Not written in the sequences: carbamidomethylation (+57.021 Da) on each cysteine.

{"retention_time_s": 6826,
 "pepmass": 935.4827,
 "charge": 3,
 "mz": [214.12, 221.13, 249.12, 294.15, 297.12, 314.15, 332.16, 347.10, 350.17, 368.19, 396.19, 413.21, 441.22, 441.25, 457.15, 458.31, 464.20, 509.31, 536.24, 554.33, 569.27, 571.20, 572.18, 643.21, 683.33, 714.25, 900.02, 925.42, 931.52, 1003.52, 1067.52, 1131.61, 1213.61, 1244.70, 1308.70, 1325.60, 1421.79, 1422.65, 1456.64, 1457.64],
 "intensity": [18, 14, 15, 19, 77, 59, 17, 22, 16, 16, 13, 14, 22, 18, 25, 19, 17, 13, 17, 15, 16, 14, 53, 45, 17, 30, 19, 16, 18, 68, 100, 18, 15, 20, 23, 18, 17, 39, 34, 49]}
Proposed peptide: QGQCDAALVGGVNLLLKPNTSVQFM[Oxidation]K (fairly confident)
Mods: oxidation on M25
Formula: C121H202N34O38S2
Calculated monoisotopic mass: 2803.4361 Da
Precursor mass error: -3.5 ppm
Explained intensity: 65%
Measured neutral mass: 2803.426 Da
Residues whose order the peaks leave open: Q1-Q3, C4-V9, G10-L14, L16-K17, P18-V22, M25-K26
Peak assignments: y2 (294.15); y3 (441.22); y4 (569.27); y9 (1067.52); y11 (1308.70); y12 (1421.79); y17^2 (931.52); b3 (314.15); y9-CH4SO (1003.52); y10-CH4SO (1131.61); y11-CH4SO (1244.70); b3-NH3 (297.12); b4-NH3 (457.15); b5-H2O (571.20); b5-NH3 (572.18); b6-NH3 (643.21); b7-NH3 (714.25); b9-H2O (925.42); int(VN) (214.12); int(CDA) (347.10); int(KPNT) (441.25)

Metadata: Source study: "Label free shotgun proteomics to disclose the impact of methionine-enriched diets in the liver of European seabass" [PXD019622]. The biological source of the sample is Dicentrarchus labrax. The sample: material: liver; time: 85 days of feeding. Proteolytic enzyme: trypsin. Instrument | Q Exactive.